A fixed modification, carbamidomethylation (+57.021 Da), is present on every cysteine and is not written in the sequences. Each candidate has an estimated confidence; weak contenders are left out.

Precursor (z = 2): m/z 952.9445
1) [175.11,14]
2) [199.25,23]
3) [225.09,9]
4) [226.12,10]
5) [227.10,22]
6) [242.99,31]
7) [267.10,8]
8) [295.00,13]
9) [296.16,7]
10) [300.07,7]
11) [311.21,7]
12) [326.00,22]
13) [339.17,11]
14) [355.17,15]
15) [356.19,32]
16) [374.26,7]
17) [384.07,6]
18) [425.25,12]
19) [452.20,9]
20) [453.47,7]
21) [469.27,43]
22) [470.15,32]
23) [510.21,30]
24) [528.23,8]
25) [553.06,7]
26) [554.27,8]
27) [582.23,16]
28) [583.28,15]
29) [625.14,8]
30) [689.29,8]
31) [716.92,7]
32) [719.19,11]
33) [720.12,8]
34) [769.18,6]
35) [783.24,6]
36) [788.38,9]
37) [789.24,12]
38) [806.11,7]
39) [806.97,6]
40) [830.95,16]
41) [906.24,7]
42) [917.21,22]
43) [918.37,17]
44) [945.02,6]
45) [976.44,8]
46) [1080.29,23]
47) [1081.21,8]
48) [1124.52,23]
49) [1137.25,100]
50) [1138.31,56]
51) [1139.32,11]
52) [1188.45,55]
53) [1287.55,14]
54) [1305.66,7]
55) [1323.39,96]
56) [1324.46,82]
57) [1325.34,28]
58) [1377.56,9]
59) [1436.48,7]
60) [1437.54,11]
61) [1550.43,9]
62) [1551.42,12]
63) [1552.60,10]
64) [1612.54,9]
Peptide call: IIQNIWGYEYDGYDR
Reliability: secure, 99%
Modified residues: none | Chemical formula: C88H121N21O27 | Calculated monoisotopic mass: 1903.8741 Da | Mass error: +0.2 ppm | Explained intensity: 54% | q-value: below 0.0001 | Source protein: Stage 0 sporulation protein A homolog (HMPREF0389_00698, D6GPS5) | Precursor neutral mass: 1903.874 Da | Order not fixed by the main ion series: G12-D14
Fragment matches:
y1 +R	175.11
y4 +GYD	510.21
y5 +D	625.14
y6 +Y	788.38
y7 +E	917.21
y8 +Y	1080.29
y9 +G	1137.25
y10 +W	1323.39
y11 +I	1436.48
y11(2+)	719.19
y12 +N	1550.43
b2 +II	227.10
b3 +Q	355.17
b4 +N	469.27
b5 +I	582.23
y13-18(2+)	830.95
b4-17	452.20
b11-18	1377.56
a5	554.27
y7 13C	918.37
y8 13C	1081.21
y9 13C	1138.31
y10 13C	1324.46

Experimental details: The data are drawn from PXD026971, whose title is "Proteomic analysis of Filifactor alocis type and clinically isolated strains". The sample under study is from Filifactor alocis. Sample conditions: material: cells; medium: fastidious anaerobe agar; time: 3 days; extract: tryptic digest (PreOmics iST). Proteins were digested with trypsin. These are HCD spectra acquired on Orbitrap Fusion. Fragment masses are of low resolution, good to about 0.5 m/z.